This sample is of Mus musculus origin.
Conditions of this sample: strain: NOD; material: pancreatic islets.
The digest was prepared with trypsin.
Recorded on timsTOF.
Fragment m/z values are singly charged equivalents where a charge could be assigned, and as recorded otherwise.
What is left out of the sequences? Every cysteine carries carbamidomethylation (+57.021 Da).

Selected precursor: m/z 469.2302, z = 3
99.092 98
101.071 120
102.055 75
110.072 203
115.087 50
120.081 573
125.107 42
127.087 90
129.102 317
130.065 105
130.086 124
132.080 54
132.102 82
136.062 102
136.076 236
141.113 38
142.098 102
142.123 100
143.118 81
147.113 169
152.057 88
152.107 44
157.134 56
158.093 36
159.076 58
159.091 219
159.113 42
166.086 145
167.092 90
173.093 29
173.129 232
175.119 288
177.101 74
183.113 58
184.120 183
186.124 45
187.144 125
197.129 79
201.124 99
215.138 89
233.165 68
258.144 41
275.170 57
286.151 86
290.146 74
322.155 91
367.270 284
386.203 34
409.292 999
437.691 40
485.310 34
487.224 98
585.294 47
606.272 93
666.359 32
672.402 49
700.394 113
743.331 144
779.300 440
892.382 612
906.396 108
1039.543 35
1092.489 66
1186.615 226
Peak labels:
147.113  y(1) +K
275.170  y(2) +Q
606.272  y(5) +SDE
743.331  y(6) +H
906.396  y(7) +Y
215.138  b(2) +LT
129.102  y(1)-H2O
130.086  y(1)-NH3
258.144  y(2)-NH3
386.203  y(3)-H2O
197.129  b(2)-H2O
187.144  a(2)
101.071  imm Q
102.055  imm E
110.072  imm H
136.076  imm Y
159.091  imm W
Top hit: LTVWYHSDEQK
Match confidence: high, 99%
Next best: n/a
Mods: none
Calculated monoisotopic mass: 1404.6674 Da
Precursor error: +1.0 ppm
Matched intensity: 26%
Bonds covered: 6 of 10
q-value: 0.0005
Protein: Extended synaptotagmin-1 (Esyt1, Q3U7R1)
Species: Mus musculus
Measured neutral mass: 1404.669 Da
Residues whose order the peaks leave open: L1-T2, V3-W4, S7-E9